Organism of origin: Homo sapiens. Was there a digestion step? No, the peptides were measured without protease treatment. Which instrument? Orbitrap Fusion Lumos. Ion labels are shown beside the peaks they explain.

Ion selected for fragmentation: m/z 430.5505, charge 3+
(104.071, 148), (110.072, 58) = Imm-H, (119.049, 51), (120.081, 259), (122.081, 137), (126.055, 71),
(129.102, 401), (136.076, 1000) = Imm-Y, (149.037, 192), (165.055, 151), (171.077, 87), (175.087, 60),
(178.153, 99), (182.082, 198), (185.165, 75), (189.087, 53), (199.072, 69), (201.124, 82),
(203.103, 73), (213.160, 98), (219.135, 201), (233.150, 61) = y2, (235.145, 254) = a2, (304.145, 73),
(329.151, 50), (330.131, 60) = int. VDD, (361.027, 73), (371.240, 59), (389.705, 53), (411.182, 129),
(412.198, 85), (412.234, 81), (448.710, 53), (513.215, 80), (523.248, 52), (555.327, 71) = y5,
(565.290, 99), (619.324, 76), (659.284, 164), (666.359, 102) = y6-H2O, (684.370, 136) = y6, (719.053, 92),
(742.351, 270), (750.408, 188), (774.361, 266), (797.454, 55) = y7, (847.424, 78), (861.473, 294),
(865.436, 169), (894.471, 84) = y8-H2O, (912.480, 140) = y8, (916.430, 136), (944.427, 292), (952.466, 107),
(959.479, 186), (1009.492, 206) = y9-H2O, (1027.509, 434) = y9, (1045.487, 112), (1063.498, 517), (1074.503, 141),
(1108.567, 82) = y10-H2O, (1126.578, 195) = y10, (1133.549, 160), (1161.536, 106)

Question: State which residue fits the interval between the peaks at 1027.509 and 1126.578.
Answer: The peaks are 99.069 apart, matching valine (V) with residue mass 99.068.

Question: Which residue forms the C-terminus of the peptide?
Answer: It is leucine or isoleucine (L/I).

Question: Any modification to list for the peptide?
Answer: No modification to report.

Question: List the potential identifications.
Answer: {"YVDDIEKGHTL": "99%"}